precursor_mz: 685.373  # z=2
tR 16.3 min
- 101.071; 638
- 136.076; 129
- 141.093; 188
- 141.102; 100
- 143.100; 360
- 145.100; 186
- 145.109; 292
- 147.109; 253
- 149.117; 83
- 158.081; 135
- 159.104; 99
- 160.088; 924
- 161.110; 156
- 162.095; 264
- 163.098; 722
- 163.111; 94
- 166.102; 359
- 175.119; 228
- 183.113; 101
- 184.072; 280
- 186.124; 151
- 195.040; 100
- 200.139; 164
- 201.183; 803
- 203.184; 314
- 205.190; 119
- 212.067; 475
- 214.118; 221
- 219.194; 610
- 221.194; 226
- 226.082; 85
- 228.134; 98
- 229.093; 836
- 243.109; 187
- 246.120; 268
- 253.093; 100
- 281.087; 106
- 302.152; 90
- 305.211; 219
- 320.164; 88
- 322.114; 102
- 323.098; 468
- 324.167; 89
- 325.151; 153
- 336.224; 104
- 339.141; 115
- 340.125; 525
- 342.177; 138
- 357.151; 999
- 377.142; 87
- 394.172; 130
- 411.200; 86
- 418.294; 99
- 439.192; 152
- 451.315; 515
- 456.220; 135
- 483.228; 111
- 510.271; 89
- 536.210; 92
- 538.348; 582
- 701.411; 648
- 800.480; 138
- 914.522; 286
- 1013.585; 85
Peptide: NNQVNVYSK(+304.21) - secure
Modifications: an iTRAQ 8-plex tag on K9 | Chemical formula: C52[13C]7H96N17[15N]O19 | Monoisotopic mass: 1368.7304 Da | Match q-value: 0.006 | Organism: Microcystis aeruginosa | Neutral mass: 1368.731 Da
Matched peaks:
| m/z | ion |
|---|---|
| 451.315 | y1 |
| 538.348 | y2 |
| 701.411 | y3 |
| 800.480 | y4 |
| 914.522 | y5 |
| 1013.585 | y6 |
| 229.093 | b2 |
| 357.151 | b3 |
| 456.220 | b4 |
| 212.067 | b2-NH3 |
| 339.141 | b3-H2O |
| 340.125 | b3-NH3 |
| 439.192 | b4-NH3 |
| 342.177 | internal NQV |
| 101.071 | Imm-Q |
| 136.076 | Imm-Y |
| 305.211 | whole tag |

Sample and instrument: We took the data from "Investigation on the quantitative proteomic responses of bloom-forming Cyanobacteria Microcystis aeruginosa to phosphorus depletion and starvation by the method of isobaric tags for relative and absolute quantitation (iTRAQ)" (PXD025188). Source organism: Microcystis aeruginosa. Experimental condition: strain: FACHB-905; material: cells; medium: BG-11 with varied phosphorus; time: 7 days; mixed conditions: phosphorus 5.4 mg/L (2 replicates), 0.054 mg/L (3 replicates), 0 mg/L (3 replicates); fraction: SCX fraction 6. Protease used: trypsin. MS instrument: Q Exactive HF | fragmentation: HCD.